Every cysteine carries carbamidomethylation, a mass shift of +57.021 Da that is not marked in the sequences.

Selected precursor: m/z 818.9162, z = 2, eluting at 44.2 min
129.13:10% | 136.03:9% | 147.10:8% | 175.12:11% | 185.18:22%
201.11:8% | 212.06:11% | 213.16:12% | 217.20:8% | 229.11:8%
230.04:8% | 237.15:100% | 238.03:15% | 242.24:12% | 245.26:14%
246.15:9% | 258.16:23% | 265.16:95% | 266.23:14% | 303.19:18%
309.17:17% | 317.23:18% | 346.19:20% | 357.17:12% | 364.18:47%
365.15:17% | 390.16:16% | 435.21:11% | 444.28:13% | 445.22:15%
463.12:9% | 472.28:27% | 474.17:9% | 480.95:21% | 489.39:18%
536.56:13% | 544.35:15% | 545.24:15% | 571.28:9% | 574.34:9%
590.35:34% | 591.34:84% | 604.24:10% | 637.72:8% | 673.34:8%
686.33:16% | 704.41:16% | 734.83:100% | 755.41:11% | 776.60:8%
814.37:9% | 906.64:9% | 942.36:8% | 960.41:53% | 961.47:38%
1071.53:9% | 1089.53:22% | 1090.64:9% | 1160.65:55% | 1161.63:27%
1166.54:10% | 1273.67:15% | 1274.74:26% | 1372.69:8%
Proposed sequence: TYVIAEPCVDVKDK (99%)
Modified residues: only the fixed ones
Monoisotopic mass: 1635.8178 Da
Matched intensity: 48%
Organism: Mycolicibacterium smegmatis
Stretches of unproven order: T1-Y2, P7-V9, K12-D13
Fragment assignments: 147.10 y1; 390.16 y3; 489.39 y4; 604.24 y5; 960.41 y8; 480.95 y8(2+); 1089.53 y9; 1160.65 y10; 1273.67 y11; 637.72 y11(2+); 1372.69 y12; 265.16 b2; 364.18 b3; 129.13 y1-18; 686.33 y6-17; 942.36 y8-18; 1071.53 y9-18; 346.19 b3-18; 237.15 a2; 136.03 imm(Y); 365.15 b3 iso1; 961.47 y8 iso1; 1090.64 y9 iso1; 1161.63 y10 iso1

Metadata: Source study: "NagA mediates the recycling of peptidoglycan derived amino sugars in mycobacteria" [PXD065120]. Taxon: Mycolicibacterium smegmatis. Sample details: material: whole cells; medium: Middlebrook 7H9; time: mid-exponential phase (OD600 0.8); genotype: wild type. Proteins were subjected to digestion with trypsin. Which instrument? Orbitrap Fusion. Fragments were measured at unit resolution, so match them within 0.5 m/z.